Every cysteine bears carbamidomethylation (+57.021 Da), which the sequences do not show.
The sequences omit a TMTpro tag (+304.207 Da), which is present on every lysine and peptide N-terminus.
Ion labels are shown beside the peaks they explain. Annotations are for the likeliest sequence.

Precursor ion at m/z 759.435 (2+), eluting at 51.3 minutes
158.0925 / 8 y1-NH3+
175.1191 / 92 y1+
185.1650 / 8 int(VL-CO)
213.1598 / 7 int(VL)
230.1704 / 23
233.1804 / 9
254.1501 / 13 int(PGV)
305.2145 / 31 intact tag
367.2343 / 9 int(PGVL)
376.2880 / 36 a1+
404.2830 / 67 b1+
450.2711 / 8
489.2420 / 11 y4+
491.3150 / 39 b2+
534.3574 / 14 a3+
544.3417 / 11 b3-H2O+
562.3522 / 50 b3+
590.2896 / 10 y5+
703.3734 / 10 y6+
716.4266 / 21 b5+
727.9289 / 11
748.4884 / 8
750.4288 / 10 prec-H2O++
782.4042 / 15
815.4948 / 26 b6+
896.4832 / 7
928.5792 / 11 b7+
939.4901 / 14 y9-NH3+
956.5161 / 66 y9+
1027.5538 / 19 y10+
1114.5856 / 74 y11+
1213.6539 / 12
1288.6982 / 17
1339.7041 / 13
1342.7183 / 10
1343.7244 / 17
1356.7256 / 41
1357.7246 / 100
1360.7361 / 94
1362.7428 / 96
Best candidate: VSAPGVLTAQDR (prob. 99%)
Calculated mass: 1516.8534 Da
Taxon: Homo sapiens
Observed mass: 1516.855 Da
Order not fixed by the main ion series: P4-G5, A9-D11

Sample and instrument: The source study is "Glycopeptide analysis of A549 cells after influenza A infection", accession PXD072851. Protease used: trypsin. Tandem mass spectra were obtained by HCD.